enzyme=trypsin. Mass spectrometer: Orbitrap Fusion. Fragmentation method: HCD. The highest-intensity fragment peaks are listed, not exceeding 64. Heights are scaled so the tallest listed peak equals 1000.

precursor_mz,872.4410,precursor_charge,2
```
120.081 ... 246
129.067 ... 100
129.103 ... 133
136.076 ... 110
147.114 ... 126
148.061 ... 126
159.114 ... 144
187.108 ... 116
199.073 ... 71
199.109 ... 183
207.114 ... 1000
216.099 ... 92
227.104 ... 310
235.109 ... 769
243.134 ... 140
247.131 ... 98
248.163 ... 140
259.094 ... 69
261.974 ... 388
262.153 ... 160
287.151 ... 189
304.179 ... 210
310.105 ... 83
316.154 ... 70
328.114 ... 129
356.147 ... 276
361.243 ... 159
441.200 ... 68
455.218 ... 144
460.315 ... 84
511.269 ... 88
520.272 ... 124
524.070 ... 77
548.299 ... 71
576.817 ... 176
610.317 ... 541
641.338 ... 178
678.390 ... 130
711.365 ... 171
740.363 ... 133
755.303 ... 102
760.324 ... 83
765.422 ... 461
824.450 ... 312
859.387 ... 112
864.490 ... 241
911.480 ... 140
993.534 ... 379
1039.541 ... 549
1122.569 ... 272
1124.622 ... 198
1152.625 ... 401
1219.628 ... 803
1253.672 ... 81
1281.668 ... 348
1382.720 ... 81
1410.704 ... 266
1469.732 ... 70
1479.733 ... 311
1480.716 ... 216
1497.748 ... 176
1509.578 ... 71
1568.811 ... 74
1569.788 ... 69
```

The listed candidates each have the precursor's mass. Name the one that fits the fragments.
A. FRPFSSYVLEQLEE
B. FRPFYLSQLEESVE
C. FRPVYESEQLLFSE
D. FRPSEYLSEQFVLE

B, i.e. FRPFYLSQLEESVE. Matched b and y fragment ions: 3 for A, 15 for B, 2 for C and 2 for D.

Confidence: 99%
Assignments: 120.08 immonium F; 136.08 immonium Y; 148.06 y1; 247.13 y2; 287.15 b2-NH3; 304.18 b2; 316.15 y3-H2O; 511.27 b8-H2O 2+; 520.27 b8 2+; 548.30 b4; 576.82 b9 2+; 641.34 b10 2+; 711.37 b5; 740.36 b12-H2O 2+; 824.45 b6; 911.48 b7; 1039.54 b8; 1152.63 b9; 1253.67 a10; 1281.67 b10; 1382.72 a11; 1410.70 b11; 1479.73 b12-H2O; 1480.72 b12-NH3; 1497.75 b12